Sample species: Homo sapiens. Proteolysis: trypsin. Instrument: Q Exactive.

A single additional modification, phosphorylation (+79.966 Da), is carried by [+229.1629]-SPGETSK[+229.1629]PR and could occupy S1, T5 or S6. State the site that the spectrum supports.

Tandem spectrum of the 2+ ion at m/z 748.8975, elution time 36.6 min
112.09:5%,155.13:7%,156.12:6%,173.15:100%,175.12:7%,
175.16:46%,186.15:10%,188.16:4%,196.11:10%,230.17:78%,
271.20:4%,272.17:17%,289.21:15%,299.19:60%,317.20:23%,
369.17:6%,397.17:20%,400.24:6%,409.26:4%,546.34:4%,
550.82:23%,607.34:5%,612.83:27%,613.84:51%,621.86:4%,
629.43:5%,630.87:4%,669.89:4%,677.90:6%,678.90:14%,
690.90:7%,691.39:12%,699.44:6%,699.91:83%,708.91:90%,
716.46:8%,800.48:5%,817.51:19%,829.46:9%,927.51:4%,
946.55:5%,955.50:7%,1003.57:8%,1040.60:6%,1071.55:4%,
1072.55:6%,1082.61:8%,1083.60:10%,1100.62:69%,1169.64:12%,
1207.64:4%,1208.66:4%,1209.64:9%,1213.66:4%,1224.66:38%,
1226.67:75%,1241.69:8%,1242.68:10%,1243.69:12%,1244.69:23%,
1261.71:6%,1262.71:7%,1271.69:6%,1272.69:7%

ion(s): b1 at 397.17, y8(2+) at 550.82 and y8 at 1100.62 | fits: S1 | does not fit: T5. The ion evidence from b1 at 397.17, y8(2+) at 550.82 and y8 at 1100.62 matches a modified S1 and not a modification on S6. Result: site S1, [+229.1629]-S[+79.9663]PGETSK[+229.1629]PR.

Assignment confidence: high
Marked peaks: 112.09 [Imm-R-17] | 175.12 [y1] | 230.17 [intact tag] | 272.17 [y2] | 369.17 [a1] | 397.17 [b1] | 409.26 [y5(2+)] | 546.34 [int TSK[+229.1629]] | 550.82 [y8(2+)] | 629.43 [y3] | 699.44 [y4-17] | 699.91 [precursor-98(2+)] | 716.46 [y4] | 800.48 [y5-17] | 817.51 [y5] | 829.46 [int PGETSK[+229.1629]] | 946.55 [y6] | 1003.57 [y7] | 1082.61 [y8-18] | 1083.60 [y8-17] | 1100.62 [y8]